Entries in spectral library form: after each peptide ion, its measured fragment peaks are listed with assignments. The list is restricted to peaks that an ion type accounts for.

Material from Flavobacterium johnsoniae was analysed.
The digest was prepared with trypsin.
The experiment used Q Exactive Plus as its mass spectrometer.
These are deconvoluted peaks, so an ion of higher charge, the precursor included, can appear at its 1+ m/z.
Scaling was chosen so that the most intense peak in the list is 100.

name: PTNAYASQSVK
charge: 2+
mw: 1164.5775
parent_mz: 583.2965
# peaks
- 84.081/29 [immonium K-NH3]
- 87.056/29 [immonium N]
- 129.102/76 [y1-H2O]
- 130.086/22 [y1-NH3]
- 136.075/27 [immonium Y]
- 147.112/70 [y1]
- 171.113/64 [a2]
- 181.097/15 [b2-H2O]
- 199.108/35 [b2]
- 216.097/28 [internal-TN]
- 295.141/22 [b3-H2O]
- 313.150/16 [b3]
- 384.189/21 [b4]
- 548.306/19 [y5]
- 619.340/63 [y6]
- 782.399/75 [y7]
- 853.437/49 [y8]
- 967.479/100 [y9]
- 1068.521/69 [y10]
Reliability: 99%

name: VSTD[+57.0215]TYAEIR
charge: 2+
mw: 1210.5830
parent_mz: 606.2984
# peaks
- 86.097/30 [immonium L/I]
- 136.075/25 [immonium Y]
- 159.112/47 [a2]
- 175.119/26 [y1]
- 187.107/33 [b2]
- 256.093/13 [internal-TD[+57.0215]-H2O]
- 270.144/13 [b3-H2O]
- 274.102/41 [internal-TD[+57.0215]]
- 288.204/40 [y2]
- 453.720/8 [y7-H2O^2]
- 488.280/25 [y4]
- 504.242/40 [y8-H2O^2]
- 513.245/19 [y8^2]
- 651.344/78 [y5]
- 752.391/100 [y6]
- 924.439/98 [y7]
- 1025.488/92 [y8]
- 1112.510/63 [y9]
Reliability: 90%